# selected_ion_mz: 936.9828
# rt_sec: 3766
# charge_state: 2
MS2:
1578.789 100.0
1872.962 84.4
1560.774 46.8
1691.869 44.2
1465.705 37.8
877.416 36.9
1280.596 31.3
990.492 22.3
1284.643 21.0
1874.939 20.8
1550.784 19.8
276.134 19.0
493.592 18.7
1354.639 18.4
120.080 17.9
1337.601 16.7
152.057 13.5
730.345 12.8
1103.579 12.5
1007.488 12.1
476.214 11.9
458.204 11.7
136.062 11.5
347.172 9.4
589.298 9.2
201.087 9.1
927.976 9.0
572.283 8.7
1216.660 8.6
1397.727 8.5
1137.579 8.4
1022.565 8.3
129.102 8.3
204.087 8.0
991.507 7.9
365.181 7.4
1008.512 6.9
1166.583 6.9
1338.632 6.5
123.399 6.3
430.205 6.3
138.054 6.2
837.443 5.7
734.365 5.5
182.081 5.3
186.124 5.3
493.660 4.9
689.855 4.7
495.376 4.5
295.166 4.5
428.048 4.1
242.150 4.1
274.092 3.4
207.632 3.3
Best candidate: EAFQLFDRTGDGKILY, 99%
PTMs: none | Molecular formula: C86H129N21O26 | Monoisotopic mass: 1871.9418 Da | Precursor error: +5.0 ppm | Cleavages seen: 11 of 15 | Organism: Homo sapiens | Neutral mass: 1871.951 Da | Order not shown by the fragments: E1-A2, F3-Q4, T9-D11
Peak annotations: 1578.789 is b14, 1560.774 is b14-H2O, 1691.869 is b15, 1465.705 is b13, 1280.596 is b11, 1284.643 is y11, 1550.784 is a14, 276.134 is internal FQ, 120.080 is Imm-F, 1337.601 is b12, 1007.488 is b8, 476.214 is b4, 458.204 is b4-H2O, 347.172 is internal AFQ, 589.298 is b5, 201.087 is b2, 927.976 is precursor-H2O(2+), 1397.727 is y12, 1137.579 is y10, 1022.565 is y9, 430.205 is internal DRTG, 837.443 is b15-H2O(2+), 182.081 is y1, 186.124 is internal GK, 295.166 is y2, 242.150 is internal QL

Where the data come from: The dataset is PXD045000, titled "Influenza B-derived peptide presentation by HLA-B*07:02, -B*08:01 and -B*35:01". The analysed material came from Homo sapiens. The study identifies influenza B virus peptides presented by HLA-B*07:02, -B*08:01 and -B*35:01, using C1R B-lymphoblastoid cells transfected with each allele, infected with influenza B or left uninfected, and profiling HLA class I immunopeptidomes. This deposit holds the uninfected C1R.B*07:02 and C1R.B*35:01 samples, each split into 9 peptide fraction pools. Sample conditions: strain: C1R.B*35:01; material: B-lymphoblastoid cells; genotype: transfected with HLA-B*35:01; treatment: uninfected; extract: HLA class I peptides immunopurified with W6/32 antibody; fraction: pool 4. Undigested sample; no protease applied. The measurements were made on Q Exactive.